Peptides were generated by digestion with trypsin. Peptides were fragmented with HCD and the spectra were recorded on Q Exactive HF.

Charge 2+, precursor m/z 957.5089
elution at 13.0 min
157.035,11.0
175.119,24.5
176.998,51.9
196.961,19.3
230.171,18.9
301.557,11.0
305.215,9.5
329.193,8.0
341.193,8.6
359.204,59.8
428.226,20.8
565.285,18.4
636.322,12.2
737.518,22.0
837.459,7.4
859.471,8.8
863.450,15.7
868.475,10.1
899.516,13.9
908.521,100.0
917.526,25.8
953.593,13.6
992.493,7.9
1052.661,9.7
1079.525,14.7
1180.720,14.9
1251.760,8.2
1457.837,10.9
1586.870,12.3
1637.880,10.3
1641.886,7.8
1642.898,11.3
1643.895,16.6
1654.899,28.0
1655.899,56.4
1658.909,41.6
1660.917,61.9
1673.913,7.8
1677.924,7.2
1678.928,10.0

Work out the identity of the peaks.
175.12 y_1 +R, 359.20 y_3 +PS, 737.52 b_1 +[TMTpro]-K[TMTpro], 953.59 b_3 +SE, 1052.66 b_4 +V, 1180.72 b_5 +Q, 1251.76 b_6 +A, 341.19 y_3-H2O, 428.23 y_4-H3PO4, 565.29 y_5-H3PO4, 636.32 y_6-H3PO4, 863.45 y_8-H3PO4, 992.49 y_9-H3PO4, 1079.53 y_10-H3PO4, 1457.84 b_8-H3PO4, 908.52 precursor-H3PO4 2+, 305.22 tag ion

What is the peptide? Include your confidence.
[TMTpro]-K[TMTpro]SEVQAHS[Phospho]PSR
P(correct): 0.99
Other candidates: nothing close

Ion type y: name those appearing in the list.
y1 and y3.

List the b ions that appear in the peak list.
b1, b3, b4, b5 and b6.

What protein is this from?
Microtubule-associated protein 2 (Map2, P20357), residues 1478 to 1488.